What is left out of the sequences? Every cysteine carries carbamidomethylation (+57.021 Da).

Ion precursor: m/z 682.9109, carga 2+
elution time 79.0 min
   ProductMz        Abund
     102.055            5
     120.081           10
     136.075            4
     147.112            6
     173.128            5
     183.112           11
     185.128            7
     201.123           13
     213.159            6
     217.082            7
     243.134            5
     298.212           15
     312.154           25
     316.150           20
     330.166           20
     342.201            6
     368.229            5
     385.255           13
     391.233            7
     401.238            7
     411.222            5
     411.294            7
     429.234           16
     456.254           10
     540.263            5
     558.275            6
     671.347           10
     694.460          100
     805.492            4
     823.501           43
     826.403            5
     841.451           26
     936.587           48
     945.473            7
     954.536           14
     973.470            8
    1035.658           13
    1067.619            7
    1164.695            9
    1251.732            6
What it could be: {"ISEVLEPVLPLR": "confident"}
Mods: none; Chemical formula: C63H109N15O18; Precursor mass error: -0.2 ppm; Explained intensity: 72%; Bond coverage: 7 of 11; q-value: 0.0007; Precursor neutral mass: 1363.807 Da
Assignments: 694.460 is y6; 936.587 is y8; 823.501 is y7; 312.154 is b3-H2O; 316.150 is internal-SEV; 330.166 is b3; 429.234 is b4; 201.123 is b2; 1035.658 is y9; 385.255 is y3; 183.112 is b2-H2O; 1164.695 is y10; 217.082 is internal-SE; 401.238 is a4; 1251.732 is y11; 342.201 is internal-EVL; 213.159 is internal-VL; 411.222 is b4-H2O; 243.134 is internal-LE; 102.055 is immonium E; 368.229 is y3-NH3; 173.128 is a2; 805.492 is y7-H2O
Further peaks fit a co-eluting peptide: LAILLGLSQPPSR, 2+, precursor 682.92. Ions: 185.128 is b2; 298.212 is b3; 411.294 is b4; 456.254 is y4; 671.347 is y6; 841.451 is y8; 954.536 is y9; 1067.619 is y10

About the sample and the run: Source species: Nasonia vitripennis. The peptides result from digestion with trypsin. The peptides were measured on Q Exactive HF.